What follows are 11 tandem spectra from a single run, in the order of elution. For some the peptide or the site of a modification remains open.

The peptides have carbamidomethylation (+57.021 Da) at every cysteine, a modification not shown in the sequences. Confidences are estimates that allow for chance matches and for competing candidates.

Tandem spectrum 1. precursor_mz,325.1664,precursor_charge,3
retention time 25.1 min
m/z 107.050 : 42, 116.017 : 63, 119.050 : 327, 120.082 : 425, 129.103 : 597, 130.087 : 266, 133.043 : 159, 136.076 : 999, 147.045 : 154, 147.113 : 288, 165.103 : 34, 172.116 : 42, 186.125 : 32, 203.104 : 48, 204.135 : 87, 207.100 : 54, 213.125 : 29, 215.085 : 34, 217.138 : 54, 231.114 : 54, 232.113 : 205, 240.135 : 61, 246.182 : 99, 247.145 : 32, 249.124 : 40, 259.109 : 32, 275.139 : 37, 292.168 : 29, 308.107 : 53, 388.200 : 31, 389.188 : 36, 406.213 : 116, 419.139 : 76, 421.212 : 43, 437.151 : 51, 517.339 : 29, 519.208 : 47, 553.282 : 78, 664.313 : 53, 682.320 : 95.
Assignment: KYCEVFK, 0.60 or KYECVFK, 0.05
The peaks leave doubt about the order of one residue pair.
Measured neutral mass: 972.477 Da
What each peak is, assuming the first:
- 120.08: immonium F
- 129.10: y1-H2O
- 130.09: y1-NH3
- 133.04: immonium C(cam)
- 136.08: immonium Y
- 147.11: y1
- 247.15: int. VF
- 275.14: b2-NH3
- 292.17: b2
- 664.31: y5-H2O
- 682.32: y5

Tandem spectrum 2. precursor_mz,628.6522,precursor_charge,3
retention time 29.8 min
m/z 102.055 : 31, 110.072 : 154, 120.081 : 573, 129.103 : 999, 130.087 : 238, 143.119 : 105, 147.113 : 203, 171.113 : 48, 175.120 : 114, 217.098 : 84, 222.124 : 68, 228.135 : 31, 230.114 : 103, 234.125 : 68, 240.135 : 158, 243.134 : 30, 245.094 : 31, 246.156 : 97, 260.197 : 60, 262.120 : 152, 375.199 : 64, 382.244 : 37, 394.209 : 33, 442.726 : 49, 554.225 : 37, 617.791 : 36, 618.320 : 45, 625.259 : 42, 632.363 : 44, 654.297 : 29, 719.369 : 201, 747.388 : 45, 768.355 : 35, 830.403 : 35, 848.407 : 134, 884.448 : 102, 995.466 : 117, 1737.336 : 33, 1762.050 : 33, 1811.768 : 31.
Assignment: EKGLEDTQVHDTEAAIK, 0.90
Error: +4.0 ppm
Source protein: Uridine phosphorylase (udp, A0A0B7GXK4)
Measured neutral mass: 1882.935 Da
Residues whose order the peaks leave open: E1-V9, T12-A15
What each peak is:
- 102.06: a1
- 110.07: immonium H
- 129.10: y1-H2O
- 130.09: y1-NH3
- 147.11: y1
- 240.14: b2-H2O
- 260.20: y2
- 442.73: y8(2+)
- 617.79: b11-H2O(2+)
- 632.36: y6
- 747.39: y7
- 768.36: b14-H2O(2+)
- 884.45: y8
Likely interfering peptide: FNFETKDEAR, charge 2, m/z 628.80; its peaks: y1 175.12, y2 246.16, b2 262.12, y3 375.20, y5 618.32, y6 719.37, y7 848.41

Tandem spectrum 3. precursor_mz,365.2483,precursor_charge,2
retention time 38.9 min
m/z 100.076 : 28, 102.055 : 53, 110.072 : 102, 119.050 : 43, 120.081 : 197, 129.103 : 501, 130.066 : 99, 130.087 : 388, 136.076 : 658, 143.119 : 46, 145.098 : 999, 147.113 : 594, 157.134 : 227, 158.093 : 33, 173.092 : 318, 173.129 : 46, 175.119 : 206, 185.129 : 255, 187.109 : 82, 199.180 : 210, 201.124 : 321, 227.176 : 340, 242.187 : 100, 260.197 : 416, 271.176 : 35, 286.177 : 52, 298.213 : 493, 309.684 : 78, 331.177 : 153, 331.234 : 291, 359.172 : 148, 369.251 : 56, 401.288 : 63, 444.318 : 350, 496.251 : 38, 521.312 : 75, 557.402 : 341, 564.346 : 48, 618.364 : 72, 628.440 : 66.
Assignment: TAILALK, 0.99
Error: +3.3 ppm
Source protein: Putative sodium/glutamine symporter GlnT (glnT, A0A0B7GUF9)
Measured neutral mass: 728.482 Da
Residues whose order the peaks leave open: none
What each peak is:
- 129.10: y1-H2O
- 130.09: y1-NH3
- 145.10: a2
- 147.11: y1
- 157.13: int. AI-CO
- 173.09: b2
- 185.13: int. AI
- 199.18: int. IL-CO
- 227.18: int. IL
- 242.19: y2-H2O
- 260.20: y2
- 286.18: b3
- 298.21: int. AIL
- 331.23: y3
- 369.25: int. AILA
- 444.32: y4
- 557.40: y5
- 628.44: y6

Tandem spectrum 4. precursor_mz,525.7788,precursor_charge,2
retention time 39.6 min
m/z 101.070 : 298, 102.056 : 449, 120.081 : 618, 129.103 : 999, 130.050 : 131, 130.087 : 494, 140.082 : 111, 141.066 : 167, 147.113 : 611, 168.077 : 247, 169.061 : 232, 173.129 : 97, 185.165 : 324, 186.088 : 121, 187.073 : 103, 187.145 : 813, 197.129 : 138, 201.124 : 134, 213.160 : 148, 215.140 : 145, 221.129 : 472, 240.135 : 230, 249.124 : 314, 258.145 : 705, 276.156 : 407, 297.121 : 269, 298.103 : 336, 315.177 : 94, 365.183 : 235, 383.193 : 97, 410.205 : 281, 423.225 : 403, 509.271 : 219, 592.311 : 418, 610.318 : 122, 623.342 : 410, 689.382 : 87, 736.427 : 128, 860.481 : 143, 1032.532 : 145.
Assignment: QGELVTFEK, 0.99
Error: +3.5 ppm
Source protein: Uncharacterized protein (FUT82_10905, A0A0B7GVF9)
Measured neutral mass: 1049.543 Da
Residues whose order the peaks leave open: Q1-G2, V5-T6
What each peak is:
- 101.07: a1
- 102.06: immonium E
- 120.08: immonium F
- 129.10: y1-H2O
- 130.09: y1-NH3
- 147.11: y1
- 168.08: b2-H2O
- 169.06: b2-NH3
- 173.13: int. VT-CO
- 185.17: int. LV-CO
- 186.09: b2
- 187.07: int. GE
- 201.12: int. VT
- 213.16: int. LV
- 221.13: int. TF-CO
- 249.12: int. TF
- 258.15: y2-H2O
- 276.16: y2
- 297.12: b3-H2O
- 298.10: b3-NH3
- 410.21: b4-H2O
- 423.23: y3
- 509.27: b5-H2O
- 610.32: b6-H2O
- 623.34: y5
- 736.43: y6

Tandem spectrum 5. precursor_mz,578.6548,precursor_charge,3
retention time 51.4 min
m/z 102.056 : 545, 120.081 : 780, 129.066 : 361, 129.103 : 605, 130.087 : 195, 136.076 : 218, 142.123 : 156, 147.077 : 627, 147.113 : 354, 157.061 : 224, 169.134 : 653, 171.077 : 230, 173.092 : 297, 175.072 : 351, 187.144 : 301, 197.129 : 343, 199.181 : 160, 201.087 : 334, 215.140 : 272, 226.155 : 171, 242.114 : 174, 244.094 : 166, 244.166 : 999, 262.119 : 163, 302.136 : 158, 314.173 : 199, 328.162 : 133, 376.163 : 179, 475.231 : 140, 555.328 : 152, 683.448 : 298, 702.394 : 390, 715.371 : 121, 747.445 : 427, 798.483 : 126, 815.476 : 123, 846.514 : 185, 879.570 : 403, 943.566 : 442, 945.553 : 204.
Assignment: SSSTAELIFNNVKVPK, 0.90
Error: +3.8 ppm
Source protein: Cyclohex-1-ene-1-carbonyl-CoA dehydrogenase (FUT82_13575, A0A0B7GZ80)
Measured neutral mass: 1732.943 Da
Residues whose order the peaks leave open: S3-I8, N10-V14
What each peak is:
- 102.06: immonium E
- 120.08: immonium F
- 129.10: y1-H2O
- 130.09: y1-NH3
- 147.08: a2
- 147.11: y1
- 157.06: b2-H2O
- 175.07: b2
- 226.16: y2-H2O
- 244.09: b3-H2O
- 244.17: y2
- 302.14: int. TAE
- 314.17: int. AEL
- 328.16: int. NNV
- 376.16: int. FNN
- 475.23: int. FNNV
- 798.48: y7
- 945.55: y8

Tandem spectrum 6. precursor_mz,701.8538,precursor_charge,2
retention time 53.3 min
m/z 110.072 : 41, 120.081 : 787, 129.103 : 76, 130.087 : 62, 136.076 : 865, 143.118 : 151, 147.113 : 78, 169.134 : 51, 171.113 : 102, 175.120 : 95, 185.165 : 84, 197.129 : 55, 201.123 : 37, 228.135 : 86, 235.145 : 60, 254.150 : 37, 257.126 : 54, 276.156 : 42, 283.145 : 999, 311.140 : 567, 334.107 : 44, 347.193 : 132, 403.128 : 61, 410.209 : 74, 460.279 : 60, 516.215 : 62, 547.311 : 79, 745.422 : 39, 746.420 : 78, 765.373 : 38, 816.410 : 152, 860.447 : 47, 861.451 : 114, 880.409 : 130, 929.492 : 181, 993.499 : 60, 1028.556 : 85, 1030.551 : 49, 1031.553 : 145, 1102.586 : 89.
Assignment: FYVIDAM[+15.9949]SIAEK, 0.99
Error: +5.7 ppm
Measured neutral mass: 1401.693 Da
Residues whose order the peaks leave open: F1-Y2, D5-M7
What each peak is:
- 120.08: immonium F
- 129.10: y1-H2O
- 130.09: y1-NH3
- 136.08: immonium Y
- 147.11: y1
- 201.12: int. SI
- 276.16: y2
- 283.15: a2
- 311.14: b2
- 334.11: int. DAM[+15.9949]
- 347.19: y3
- 410.21: b3
- 460.28: y4
- 547.31: y5
- 816.41: y8-CH4SO
- 880.41: y8
- 929.49: y9-CH4SO
- 993.50: y9
Likely interfering peptide: GLGAAGIDSAAELVR, charge 2, m/z 700.38; its peaks: b2 171.11, y1 175.12, b3 228.14, y7 745.42, y8 860.45, y10 1030.55

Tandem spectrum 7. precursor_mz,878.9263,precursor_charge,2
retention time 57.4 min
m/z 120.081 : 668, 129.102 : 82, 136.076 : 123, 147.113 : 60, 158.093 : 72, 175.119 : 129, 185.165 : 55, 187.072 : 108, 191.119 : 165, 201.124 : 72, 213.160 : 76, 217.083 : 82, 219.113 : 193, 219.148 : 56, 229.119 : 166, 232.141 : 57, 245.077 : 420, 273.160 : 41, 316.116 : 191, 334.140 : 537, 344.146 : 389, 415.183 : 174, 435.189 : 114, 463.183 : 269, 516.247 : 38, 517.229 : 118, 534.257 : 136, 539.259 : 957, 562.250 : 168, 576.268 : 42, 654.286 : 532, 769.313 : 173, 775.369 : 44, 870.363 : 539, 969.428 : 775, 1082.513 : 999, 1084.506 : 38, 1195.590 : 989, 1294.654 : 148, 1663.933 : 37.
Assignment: FADEVIIVTDDGSYGR, 0.99
Error: +3.7 ppm
Source protein: Sulfide dehydrogenase subunit beta (sudB, A0A0B7GTU7)
Measured neutral mass: 1755.838 Da
Residues whose order the peaks leave open: F1-A2, G12-Y14
What each peak is:
- 120.08: immonium F
- 136.08: immonium Y
- 158.09: y1-NH3
- 175.12: y1
- 185.17: int. VI-CO
- 187.07: int. AD
- 191.12: a2
- 201.12: int. VT
- 213.16: int. VI
- 217.08: int. TD
- 219.11: b2
- 229.12: int. EV
- 232.14: y2
- 245.08: int. DE
- 316.12: int. ADE
- 334.14: b3
- 344.15: int. DEV
- 415.18: int. ADEV
- 435.19: a4
- 463.18: b4
- 534.26: a5
- 539.26: y5
- 562.25: b5
- 654.29: y6
- 769.31: y7
- 870.36: y8
- 969.43: y9
- 1082.51: y10
- 1195.59: y11

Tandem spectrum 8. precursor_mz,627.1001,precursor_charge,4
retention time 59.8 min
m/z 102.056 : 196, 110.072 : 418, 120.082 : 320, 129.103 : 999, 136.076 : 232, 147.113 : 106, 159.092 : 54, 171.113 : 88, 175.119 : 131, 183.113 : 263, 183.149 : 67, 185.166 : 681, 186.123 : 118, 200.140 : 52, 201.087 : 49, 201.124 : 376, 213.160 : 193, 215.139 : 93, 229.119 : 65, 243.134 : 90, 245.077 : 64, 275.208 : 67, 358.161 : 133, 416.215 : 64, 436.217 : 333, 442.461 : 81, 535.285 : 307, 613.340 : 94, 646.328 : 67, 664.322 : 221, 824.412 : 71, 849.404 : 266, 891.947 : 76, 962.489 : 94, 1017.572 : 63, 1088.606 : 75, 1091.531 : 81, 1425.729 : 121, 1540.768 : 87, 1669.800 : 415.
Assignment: EVTGKEPLIEAIHAGLECGIIKK, 0.90
Error: +1.6 ppm
Measured neutral mass: 2504.371 Da
Residues whose order the peaks leave open: E1-V2, T3-I12, G15-I21
What each peak is:
- 102.06: a1
- 110.07: immonium H
- 129.10: y1-H2O
- 147.11: y1
- 201.12: a2
- 229.12: b2
- 275.21: y2
- 613.34: y11(2+)
- 1017.57: y9
- 1088.61: y10

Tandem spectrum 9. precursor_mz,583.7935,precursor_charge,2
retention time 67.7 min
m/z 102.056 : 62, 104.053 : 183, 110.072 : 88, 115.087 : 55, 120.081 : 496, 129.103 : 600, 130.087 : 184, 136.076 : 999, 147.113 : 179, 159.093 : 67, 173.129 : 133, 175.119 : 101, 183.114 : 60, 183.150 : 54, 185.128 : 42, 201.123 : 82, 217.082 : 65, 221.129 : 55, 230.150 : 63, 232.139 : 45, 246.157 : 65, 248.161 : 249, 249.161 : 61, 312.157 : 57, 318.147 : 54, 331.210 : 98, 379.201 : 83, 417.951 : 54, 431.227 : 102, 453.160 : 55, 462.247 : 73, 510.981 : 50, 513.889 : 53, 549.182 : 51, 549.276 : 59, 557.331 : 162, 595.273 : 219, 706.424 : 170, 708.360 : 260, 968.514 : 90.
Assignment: [-17.0265]-QAYILSEMTK, 0.99
Error: +3.0 ppm
Measured neutral mass: 1165.572 Da
Residues whose order the peaks leave open: Q1-I4, S6-E7
What each peak is:
- 102.06: immonium E
- 104.05: immonium M
- 129.10: y1-H2O
- 130.09: y1-NH3
- 136.08: immonium Y
- 147.11: y1
- 173.13: int. LS-CO
- 183.11: int. LS-H2O
- 201.12: int. LS
- 217.08: int. SE
- 230.15: y2-H2O
- 248.16: y2
- 318.15: a3
- 379.20: y3
- 595.27: y5
- 708.36: y6

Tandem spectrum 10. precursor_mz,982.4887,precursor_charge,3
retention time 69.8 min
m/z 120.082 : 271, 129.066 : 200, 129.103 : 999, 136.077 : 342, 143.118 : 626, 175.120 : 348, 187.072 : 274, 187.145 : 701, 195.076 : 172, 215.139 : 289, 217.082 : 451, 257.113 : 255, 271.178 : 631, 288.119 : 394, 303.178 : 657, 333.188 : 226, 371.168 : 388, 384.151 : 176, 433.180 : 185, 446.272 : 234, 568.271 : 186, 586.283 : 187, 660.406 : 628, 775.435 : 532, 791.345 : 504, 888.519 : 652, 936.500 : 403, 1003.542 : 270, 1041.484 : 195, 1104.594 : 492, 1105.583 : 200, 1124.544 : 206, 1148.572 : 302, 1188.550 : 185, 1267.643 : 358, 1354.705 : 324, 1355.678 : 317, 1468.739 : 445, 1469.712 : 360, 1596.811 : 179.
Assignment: AGGITDAIAFSESEKNSYTDIDTILSAR, 0.99
Error: +4.8 ppm
Source protein: Gamma-glutamyl phosphate reductase (proA, A0A0B7GY54)
Measured neutral mass: 2944.444 Da
Residues whose order the peaks leave open: A1-G2, G3-A7, I8-E14, T23-I24, S26-A27
What each peak is:
- 120.08: immonium F
- 129.07: b2
- 136.08: immonium Y
- 175.12: y1
- 187.07: int. DA
- 187.15: int. IT-CO
- 215.14: int. IT
- 217.08: int. TD
- 271.18: y5-H2O(2+)
- 288.12: int. TDA
- 333.19: y3
- 446.27: y4
- 568.27: b7-H2O
- 586.28: b7
- 660.41: y6
- 775.44: y7
- 888.52: y8
- 1003.54: y9
- 1104.59: y10
- 1267.64: y11
- 1354.71: y12
- 1468.74: y13
- 1596.81: y14

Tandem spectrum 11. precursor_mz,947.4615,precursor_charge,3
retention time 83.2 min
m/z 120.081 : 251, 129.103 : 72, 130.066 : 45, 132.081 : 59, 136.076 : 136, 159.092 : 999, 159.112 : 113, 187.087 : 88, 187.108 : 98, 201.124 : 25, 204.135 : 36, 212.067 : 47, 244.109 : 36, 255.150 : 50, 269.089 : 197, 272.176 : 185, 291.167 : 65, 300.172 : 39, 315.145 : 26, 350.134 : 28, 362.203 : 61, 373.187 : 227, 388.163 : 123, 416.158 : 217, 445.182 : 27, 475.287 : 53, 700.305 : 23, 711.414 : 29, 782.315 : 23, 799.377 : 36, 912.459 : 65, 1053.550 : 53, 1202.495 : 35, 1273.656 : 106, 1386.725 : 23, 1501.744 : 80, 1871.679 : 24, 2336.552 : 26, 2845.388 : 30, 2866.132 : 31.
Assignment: SVWIFGGDGWAYDIGYGGLDHVLASGK, 0.90
Error: +0.7 ppm
Measured neutral mass: 2839.363 Da
Residues whose order the peaks leave open: S1-V2, I4-Y12, G15-D20, H21-V22, G26-K27
What each peak is:
- 120.08: immonium F
- 129.10: y1-H2O
- 136.08: immonium Y
- 159.09: immonium W
- 159.11: a2
- 187.11: b2
- 204.14: y2
- 244.11: int. GW
- 272.18: int. WI-CO
- 291.17: y3
- 300.17: int. WI
- 315.15: int. GWA
- 350.13: int. AYD
- 362.20: y4
- 373.19: b3
- 416.16: int. GDGW
- 475.29: y5
- 711.41: y7
- 1273.66: y13
- 1386.73: y14
- 1501.74: y15

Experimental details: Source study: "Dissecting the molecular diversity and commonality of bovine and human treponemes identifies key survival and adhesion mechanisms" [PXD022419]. Experimental condition: material: cell pellet. Proteins were digested with trypsin. The instrument was Q Exactive.